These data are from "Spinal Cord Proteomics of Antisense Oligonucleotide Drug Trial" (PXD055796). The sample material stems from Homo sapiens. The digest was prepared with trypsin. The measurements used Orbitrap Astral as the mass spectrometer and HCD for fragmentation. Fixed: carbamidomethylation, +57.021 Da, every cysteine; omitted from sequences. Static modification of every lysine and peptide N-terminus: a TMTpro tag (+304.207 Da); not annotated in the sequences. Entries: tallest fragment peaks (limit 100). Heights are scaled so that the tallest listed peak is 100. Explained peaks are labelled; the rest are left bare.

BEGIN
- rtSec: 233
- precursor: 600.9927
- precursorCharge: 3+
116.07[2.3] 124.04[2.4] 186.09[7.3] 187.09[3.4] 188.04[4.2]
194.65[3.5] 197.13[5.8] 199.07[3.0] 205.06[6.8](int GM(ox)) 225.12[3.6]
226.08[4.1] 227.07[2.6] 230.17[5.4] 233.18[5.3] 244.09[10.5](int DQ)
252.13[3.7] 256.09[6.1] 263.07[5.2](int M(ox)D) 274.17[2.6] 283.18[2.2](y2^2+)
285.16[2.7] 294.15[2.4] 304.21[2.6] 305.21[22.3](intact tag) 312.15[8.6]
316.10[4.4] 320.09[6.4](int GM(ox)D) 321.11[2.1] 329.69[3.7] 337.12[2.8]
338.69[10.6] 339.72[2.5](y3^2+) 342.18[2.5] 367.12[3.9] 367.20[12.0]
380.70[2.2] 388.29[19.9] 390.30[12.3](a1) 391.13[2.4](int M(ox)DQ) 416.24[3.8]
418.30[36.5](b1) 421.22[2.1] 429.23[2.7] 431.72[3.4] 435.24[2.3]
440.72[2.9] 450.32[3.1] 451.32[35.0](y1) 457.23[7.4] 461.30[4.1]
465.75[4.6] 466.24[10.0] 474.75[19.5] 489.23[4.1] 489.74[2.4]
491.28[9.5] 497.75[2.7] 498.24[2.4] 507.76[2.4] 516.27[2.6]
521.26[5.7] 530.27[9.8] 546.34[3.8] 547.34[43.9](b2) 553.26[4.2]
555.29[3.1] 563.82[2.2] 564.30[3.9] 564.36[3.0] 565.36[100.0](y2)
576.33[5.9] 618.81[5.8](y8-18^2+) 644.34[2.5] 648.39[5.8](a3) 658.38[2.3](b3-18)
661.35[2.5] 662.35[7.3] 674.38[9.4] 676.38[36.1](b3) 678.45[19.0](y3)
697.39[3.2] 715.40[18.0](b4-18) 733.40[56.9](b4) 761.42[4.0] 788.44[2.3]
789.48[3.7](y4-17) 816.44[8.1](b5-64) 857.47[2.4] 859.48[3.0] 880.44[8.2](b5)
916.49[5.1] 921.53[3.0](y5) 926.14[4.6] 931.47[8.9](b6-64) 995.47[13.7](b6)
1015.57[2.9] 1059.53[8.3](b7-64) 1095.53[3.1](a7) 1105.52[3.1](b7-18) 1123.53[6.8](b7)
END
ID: IEEGM(ox)DQINK
Certainty: 0.99
Mods: oxidation on M5; Share of listed intensity explained: 60%; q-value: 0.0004; Protein match: Synaptosomal-associated protein 25 (SNAP25, P60880); Protein positions: 60-69; Protein's organism: Homo sapiens